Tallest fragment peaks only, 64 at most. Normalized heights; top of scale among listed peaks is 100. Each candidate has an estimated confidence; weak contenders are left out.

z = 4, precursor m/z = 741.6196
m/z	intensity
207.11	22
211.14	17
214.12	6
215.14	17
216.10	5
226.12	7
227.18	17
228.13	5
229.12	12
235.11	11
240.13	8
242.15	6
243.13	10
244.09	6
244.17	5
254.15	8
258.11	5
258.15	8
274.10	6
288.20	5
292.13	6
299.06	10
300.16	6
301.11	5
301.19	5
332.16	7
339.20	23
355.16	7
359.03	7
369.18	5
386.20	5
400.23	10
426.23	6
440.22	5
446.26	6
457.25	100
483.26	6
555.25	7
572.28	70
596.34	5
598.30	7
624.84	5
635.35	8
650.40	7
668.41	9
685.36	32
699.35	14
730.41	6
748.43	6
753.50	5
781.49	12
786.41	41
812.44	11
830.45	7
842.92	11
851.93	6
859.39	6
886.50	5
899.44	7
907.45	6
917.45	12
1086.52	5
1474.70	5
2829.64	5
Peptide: YAPIQSGIMVTIHAYTGDQMTLDGPQR
Probability: 0.90
Modifications: none
Elemental formula: C129H203N35O41S2
Monoisotopic mass: 2962.4317 Da
Precursor error: +5.9 ppm
Share of listed intensity explained: 68%
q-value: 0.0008
Protein match: Glyceraldehyde-3-phosphate dehydrogenase (gap, C7GDN3)
Protein positions: 168-194
Taxon: Roseburia intestinalis
Neutral mass: 2962.449 Da
Order not shown by the fragments: Y1-A2, I4-Q19, P25-R27
Peaks accounted for:
400.23	y3+
457.25	y4+
572.28	y5+
685.36	y6+
786.41	y7+
917.45	y8+
235.11	b2+
332.16	b3+
440.22	y4-NH3+
555.25	y5-NH3+
899.44	y8-H2O+
699.35	b7-H2O+
812.44	b8-H2O+
207.11	a2+
211.14	PI internal
215.14	TI internal
216.10	QS internal
226.12	PQ internal
229.12	LD internal
240.13	SGI-H2O internal
242.15	IQ internal
244.09	DQ internal
258.15	SGI internal
274.10	TGD internal
301.11	GDQ internal
339.20	PIQ internal
386.20	IQSG internal
426.23	PIQS internal
483.26	PIQSG internal
596.34	PIQSGI internal

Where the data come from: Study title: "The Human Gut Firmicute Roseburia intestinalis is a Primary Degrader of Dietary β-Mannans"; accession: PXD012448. The sample is from Roseburia intestinalis L1-82. The proteins were cleaved with trypsin. Fragmentation by HCD; spectra measured on Q Exactive.